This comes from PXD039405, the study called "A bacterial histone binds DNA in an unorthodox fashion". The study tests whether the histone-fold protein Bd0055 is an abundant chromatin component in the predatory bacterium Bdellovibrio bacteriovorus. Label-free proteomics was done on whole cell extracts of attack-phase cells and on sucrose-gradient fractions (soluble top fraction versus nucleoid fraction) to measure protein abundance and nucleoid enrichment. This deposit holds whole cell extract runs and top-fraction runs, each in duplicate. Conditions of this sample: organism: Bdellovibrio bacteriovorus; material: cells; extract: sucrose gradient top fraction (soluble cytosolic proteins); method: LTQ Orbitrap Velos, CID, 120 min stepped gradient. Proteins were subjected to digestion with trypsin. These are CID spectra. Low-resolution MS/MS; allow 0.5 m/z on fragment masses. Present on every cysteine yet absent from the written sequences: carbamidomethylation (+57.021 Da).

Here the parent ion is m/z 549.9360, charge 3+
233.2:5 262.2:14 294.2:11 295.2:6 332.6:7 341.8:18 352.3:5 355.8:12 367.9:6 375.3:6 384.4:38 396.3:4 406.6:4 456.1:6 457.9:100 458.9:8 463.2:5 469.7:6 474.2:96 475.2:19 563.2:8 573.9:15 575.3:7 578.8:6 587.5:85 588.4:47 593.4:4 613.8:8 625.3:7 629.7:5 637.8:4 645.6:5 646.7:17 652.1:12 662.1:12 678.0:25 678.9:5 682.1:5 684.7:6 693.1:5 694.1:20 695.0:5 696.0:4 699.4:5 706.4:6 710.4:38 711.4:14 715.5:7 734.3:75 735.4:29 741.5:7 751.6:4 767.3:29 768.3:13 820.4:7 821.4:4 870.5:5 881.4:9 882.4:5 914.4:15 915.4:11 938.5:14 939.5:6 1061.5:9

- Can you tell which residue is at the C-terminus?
  Lysine (K)

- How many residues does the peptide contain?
  A total of 14 residues.

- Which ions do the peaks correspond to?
  y2+ +DK 262.2, y4+ +PD 474.2, y6+ +FI 734.3, y7+ +F 881.4, y8+ +G 938.5, y8++ 469.7, y12++ 678.0, b2+ +RH 294.2, b5+ +PDG 563.2, b6+ +F 710.4, b6++ 355.8, b7+ +G 767.3, b7++ 384.4, b8+ +F 914.4, b8++ 457.9, b9+ +F 1061.5, b12++ +IPD 694.1, b13++ +D 751.6, b10-H2O++ 578.8, b10++ or y5+ 587.5, y4+ 13C 475.2, b6+ 13C 711.4, y6+ 13C 735.4, b7+ 13C 768.3, y7+ 13C 882.4, b8+ 13C 915.4, y8+ 13C 939.5

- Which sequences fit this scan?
  #1 RHPDGFGFFIPDDK [99%]

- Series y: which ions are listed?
  y2, y4, y6, y7, y8 and y12.

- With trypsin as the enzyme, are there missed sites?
  Count: 1. Location: after R1.

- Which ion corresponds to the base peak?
  What appears at m/z 457.9 is b8++, namely the first 8 residues (RHPDGFGF), charge 2+.